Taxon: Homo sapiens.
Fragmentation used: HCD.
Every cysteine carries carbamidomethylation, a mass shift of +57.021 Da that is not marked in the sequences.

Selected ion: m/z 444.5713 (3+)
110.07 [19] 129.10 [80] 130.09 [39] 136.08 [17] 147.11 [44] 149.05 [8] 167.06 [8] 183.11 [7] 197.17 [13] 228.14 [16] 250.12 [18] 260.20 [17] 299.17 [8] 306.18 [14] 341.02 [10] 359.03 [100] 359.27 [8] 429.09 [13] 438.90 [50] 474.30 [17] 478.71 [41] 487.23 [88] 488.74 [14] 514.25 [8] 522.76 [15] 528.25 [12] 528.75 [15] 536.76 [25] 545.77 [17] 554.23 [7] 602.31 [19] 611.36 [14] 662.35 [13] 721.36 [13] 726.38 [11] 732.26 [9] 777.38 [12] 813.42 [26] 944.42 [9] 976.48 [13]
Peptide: KLNYSDHDVIK
Probability: 0.99
PTMs: none; Molecular formula: C59H94N16O19; Precursor mass error: +3.0 ppm; From protein: AP-2 complex subunit mu (AP2M1, Q96CW1); Position in protein: 410-420; Organism: Homo sapiens; Neutral mass: 1330.692 Da; Order not fixed by the main ion series: none
Ions assigned:
110.07 [19](imm(H)) 129.10 [80](y(1)-H2O) 130.09 [39](y(1)-NH3) 136.08 [17](imm(Y)) 147.11 [44](y(1)) 149.05 [8](?) 167.06 [8](?) 183.11 [7](?) 197.17 [13](?) 228.14 [16](internal LN) 250.12 [18](?) 260.20 [17](y(2)) 299.17 [8](?) 306.18 [14](y(5)²⁺) 341.02 [10](?) 359.03 [100](?) 359.27 [8](y(3)) 429.09 [13](?) 438.90 [50](p-NH3³⁺) 474.30 [17](y(4)) 478.71 [41](b(8)-NH3²⁺) 487.23 [88](b(8)²⁺) 488.74 [14](y(8)²⁺) 514.25 [8](?) 522.76 [15](?) 528.25 [12](b(9)-NH3²⁺) 528.75 [15](b(9)-NH3²⁺ M+1) 536.76 [25](b(9)²⁺) 545.77 [17](y(9)²⁺) 554.23 [7](?) 602.31 [19](y(10)²⁺) 611.36 [14](y(5)) 662.35 [13](?) 721.36 [13](b(6)) 726.38 [11](y(6)) 732.26 [9](?) 777.38 [12](?) 813.42 [26](y(7)) 944.42 [9](?) 976.48 [13](y(8))